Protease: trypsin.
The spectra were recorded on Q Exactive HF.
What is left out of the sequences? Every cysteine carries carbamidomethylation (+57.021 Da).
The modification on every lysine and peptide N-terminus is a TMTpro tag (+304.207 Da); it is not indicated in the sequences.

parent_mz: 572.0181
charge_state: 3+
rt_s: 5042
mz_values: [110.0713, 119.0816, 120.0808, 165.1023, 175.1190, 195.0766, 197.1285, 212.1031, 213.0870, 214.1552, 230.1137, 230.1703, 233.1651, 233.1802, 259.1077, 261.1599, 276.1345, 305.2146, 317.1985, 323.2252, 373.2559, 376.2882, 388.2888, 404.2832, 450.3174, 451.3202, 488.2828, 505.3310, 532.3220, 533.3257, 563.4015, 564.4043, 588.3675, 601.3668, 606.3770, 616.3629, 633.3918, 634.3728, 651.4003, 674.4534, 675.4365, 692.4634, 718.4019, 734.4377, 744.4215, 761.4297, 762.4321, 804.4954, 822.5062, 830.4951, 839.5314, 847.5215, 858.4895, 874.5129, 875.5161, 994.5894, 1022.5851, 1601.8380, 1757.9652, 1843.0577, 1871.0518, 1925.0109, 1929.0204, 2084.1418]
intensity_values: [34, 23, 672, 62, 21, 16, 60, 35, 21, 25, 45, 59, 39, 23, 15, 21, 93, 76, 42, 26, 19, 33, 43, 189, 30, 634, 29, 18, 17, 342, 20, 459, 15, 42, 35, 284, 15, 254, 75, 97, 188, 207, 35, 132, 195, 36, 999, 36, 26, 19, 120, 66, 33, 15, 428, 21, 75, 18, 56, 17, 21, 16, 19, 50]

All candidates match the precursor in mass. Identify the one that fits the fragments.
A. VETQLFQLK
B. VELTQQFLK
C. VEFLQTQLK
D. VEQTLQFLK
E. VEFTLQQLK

A
Counting the matched b and y ions gives 10 for A, 6 for B, 6 for C, 7 for D and 6 for E.

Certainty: 99%
Fragment ions:
- F immonium, 120.0808
- int. TQ-H2O, 212.1031
- int. TQ, 230.1137
- int. LF-CO, 233.1651
- int. LF, 261.1599
- int. FQ, 276.1345
- cleaved tag, 305.2146
- a1, 376.2882
- b1, 404.2832
- y1, 451.3202
- a2, 505.3310
- y6-NH3++, 532.3220
- b2, 533.3257
- y2, 564.4043
- a3, 606.3770
- b3-H2O, 616.3629
- b3, 634.3728
- y3-H2O, 674.4534
- y3-NH3, 675.4365
- y3, 692.4634
- a4, 734.4377
- b4-H2O, 744.4215
- b4, 762.4321
- y4-NH3, 822.5062
- y4, 839.5314
- a5, 847.5215
- b5-NH3, 858.4895
- b5, 875.5161
- a6, 994.5894
- b6, 1022.5851